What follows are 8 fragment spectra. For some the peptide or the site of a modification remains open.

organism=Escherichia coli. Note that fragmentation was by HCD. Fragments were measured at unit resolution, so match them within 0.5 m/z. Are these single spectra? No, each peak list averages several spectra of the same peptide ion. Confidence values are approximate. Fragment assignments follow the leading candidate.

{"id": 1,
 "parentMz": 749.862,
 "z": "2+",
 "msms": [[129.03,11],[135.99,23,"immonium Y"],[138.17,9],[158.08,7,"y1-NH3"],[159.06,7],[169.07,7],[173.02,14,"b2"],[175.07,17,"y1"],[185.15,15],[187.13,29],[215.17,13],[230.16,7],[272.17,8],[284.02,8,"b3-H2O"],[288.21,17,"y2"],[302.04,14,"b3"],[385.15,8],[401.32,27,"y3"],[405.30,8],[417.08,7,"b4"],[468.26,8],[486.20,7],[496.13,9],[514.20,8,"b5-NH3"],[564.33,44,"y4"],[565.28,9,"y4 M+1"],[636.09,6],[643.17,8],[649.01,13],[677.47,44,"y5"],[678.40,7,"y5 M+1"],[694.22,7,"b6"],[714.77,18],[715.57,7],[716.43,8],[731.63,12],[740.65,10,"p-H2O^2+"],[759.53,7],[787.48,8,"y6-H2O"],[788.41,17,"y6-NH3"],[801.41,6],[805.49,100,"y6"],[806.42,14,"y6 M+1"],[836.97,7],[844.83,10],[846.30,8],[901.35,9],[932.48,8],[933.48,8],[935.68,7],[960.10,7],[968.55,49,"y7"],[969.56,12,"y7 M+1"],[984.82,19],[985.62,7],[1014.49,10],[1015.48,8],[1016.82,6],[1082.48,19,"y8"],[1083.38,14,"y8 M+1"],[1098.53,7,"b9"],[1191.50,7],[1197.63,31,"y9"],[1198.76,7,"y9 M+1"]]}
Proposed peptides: {"DGEDNYQLYLIR": "confident, 99%"}
Elemental formula: C66H99N17O23
Monoisotopic mass: 1497.7100 Da
Backbone bonds with an ion: 10 of 11

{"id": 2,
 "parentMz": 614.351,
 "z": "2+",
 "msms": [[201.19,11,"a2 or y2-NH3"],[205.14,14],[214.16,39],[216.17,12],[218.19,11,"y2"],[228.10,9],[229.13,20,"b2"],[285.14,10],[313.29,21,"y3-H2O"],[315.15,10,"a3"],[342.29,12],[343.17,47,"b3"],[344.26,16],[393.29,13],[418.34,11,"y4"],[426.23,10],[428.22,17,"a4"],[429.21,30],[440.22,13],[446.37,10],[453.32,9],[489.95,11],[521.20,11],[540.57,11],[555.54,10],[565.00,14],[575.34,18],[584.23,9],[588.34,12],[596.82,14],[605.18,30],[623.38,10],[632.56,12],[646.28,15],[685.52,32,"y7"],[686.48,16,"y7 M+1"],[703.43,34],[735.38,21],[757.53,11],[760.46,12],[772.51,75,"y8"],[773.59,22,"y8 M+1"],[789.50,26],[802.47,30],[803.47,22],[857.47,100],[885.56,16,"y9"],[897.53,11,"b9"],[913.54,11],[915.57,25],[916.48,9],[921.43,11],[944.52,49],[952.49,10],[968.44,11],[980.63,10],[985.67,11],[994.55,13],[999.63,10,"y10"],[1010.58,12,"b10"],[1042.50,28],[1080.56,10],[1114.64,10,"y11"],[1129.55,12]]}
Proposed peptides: {"LN(deam)NLSGPISIAK": "leaning, 80%", "LNN(deam)LSGPISIAK": "doubtful, 20%"}
Same sequence; the site is what is uncertain.

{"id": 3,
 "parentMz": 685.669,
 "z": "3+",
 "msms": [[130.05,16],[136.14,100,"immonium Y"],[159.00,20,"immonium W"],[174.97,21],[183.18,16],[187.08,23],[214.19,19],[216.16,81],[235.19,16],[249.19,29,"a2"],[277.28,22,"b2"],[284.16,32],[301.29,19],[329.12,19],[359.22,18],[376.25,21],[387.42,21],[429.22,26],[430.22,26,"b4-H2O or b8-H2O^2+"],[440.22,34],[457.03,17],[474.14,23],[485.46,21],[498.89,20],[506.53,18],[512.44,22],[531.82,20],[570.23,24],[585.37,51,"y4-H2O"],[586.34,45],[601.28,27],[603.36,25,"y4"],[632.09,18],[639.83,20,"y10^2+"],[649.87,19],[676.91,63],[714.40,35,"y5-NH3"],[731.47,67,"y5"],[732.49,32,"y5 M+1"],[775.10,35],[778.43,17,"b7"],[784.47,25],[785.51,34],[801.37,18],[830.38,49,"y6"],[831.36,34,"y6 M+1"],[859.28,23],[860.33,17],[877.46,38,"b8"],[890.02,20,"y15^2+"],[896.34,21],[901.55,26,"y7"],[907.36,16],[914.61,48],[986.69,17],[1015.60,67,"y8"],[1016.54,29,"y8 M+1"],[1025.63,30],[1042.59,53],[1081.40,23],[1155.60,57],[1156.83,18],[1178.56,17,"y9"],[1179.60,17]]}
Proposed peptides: {"LYGNQSN(deam)VYNAVQEWLR": "tentative, 60%", "LYGN(deam)QSNVYNAVQEWLR": "tentative, 40%"}
Same sequence; the site is what is uncertain.

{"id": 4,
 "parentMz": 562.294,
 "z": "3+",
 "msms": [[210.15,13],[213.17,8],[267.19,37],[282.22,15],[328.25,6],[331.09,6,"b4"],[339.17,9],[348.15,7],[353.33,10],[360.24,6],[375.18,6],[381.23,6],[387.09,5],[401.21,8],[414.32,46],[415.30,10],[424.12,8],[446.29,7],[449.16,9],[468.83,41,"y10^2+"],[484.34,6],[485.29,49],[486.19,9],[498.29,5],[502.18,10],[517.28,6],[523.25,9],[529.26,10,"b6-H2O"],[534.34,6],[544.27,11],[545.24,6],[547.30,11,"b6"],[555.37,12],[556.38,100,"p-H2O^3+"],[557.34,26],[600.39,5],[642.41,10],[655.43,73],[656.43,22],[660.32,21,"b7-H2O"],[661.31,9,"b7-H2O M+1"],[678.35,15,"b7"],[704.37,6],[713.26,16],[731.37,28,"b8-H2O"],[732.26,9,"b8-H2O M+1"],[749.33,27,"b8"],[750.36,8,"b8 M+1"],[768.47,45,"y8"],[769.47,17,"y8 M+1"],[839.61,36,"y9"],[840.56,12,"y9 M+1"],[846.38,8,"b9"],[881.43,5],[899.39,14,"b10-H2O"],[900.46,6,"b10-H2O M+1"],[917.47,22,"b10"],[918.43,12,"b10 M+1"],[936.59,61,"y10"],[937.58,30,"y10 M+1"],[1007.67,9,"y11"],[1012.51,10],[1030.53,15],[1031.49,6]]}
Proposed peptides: {"ATGTSEMAPAL(+6)VAAFGGK": "fairly confident, 90%"}
Elemental formula: C67[13C]6H119N19O24S
Monoisotopic mass: 1683.8597 Da
Backbone bonds with an ion: 6 of 17

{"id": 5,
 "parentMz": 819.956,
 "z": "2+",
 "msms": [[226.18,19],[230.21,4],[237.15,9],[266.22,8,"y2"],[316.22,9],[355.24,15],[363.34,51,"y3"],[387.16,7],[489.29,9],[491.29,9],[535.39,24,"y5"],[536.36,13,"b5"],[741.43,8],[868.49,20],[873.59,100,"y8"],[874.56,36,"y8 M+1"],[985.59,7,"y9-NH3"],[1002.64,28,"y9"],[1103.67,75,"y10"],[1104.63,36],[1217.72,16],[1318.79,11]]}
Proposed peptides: {"ASYTLTEPQLTAPL(+6)K": "fairly confident, 90%"}
Elemental formula: C68[13C]6H121N17O24
Monoisotopic mass: 1637.8972 Da
Backbone bonds with an ion: 6 of 14

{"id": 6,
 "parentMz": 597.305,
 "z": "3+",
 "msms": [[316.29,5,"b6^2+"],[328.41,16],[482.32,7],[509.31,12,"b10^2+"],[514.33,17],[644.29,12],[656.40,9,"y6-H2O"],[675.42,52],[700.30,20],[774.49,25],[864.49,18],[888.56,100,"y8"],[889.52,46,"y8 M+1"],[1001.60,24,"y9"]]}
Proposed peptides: {"MLEAGESALDVVTEAVR": "tentative, 60%"}

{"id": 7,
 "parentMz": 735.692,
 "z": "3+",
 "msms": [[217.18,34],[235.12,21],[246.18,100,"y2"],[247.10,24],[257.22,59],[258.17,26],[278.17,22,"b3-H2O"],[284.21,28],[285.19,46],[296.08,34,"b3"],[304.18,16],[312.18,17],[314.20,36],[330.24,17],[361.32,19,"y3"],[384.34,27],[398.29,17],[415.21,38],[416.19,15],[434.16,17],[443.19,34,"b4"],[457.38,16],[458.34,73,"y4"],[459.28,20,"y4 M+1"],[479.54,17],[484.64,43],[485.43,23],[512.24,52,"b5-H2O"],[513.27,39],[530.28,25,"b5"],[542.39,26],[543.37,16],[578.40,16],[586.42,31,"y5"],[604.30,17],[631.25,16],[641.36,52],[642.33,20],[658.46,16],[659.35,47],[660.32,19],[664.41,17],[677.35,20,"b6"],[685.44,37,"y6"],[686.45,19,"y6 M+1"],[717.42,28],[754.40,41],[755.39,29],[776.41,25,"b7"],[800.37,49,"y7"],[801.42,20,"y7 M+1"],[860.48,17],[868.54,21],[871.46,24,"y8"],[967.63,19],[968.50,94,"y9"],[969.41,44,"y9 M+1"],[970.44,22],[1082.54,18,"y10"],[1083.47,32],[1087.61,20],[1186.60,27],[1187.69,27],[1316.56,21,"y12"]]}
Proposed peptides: {"Q(pyro)SPFSFVLSFNPADVQPN(deam)AR": "confident, 99%"}
Elemental formula: C101H145N25O31
Monoisotopic mass: 2204.0538 Da
Backbone bonds with an ion: 15 of 19

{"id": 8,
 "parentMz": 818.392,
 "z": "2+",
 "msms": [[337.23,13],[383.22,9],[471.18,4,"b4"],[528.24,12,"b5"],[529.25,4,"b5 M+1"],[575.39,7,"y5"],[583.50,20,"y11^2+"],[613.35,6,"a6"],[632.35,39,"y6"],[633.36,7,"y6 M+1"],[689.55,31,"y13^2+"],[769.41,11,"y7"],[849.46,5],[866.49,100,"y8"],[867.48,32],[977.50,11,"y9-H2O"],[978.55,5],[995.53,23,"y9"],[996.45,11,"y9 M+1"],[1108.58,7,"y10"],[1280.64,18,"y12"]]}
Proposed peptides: {"Q(pyro)FPN(deam)GIEPHGTDALR": "confident, 99%"}
Elemental formula: C72H106N20O24
Monoisotopic mass: 1634.7689 Da
Backbone bonds with an ion: 9 of 14